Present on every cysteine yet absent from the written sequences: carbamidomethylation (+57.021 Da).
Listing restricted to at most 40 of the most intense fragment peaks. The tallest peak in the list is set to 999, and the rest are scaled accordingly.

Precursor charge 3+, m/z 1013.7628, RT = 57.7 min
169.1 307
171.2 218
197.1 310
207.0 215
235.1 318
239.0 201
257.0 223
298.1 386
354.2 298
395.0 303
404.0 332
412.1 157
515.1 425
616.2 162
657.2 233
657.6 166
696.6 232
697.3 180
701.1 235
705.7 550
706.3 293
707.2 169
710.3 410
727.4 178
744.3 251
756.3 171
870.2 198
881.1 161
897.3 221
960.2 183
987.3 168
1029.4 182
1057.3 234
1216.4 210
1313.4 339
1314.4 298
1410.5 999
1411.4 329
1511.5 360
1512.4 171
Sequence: IQCQDVLECADPVTPPGECCPVCPHT (good)
Elemental formula: C124H195N35O44S5; Calculated monoisotopic mass: 3038.2701 Da; Explained intensity: 48%; Bond coverage: 9 of 25; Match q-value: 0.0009; Peptide ends: one end was not made by the enzyme; Stretches of unproven order: I1-V6, L7-V13, G17-C19, P21-C23, H25-T26
Fragment matches: {"y2": 257.0, "y3": 354.2, "y6": 710.3, "y7": 870.2, "y10": 1216.4, "y11": 1313.4, "y11++": 657.2, "y12": 1410.5, "y12++": 705.7, "y13": 1511.5, "y13++": 756.3, "b6": 744.3, "y2-H2O": 239.0, "y11 M+1": 1314.4, "y12 M+1": 1411.4, "y13 M+1": 1512.4}

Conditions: Proteins were cut into peptides with trypsin. Fragmentation used: HCD. Fragment masses are of low resolution, good to about 0.5 m/z.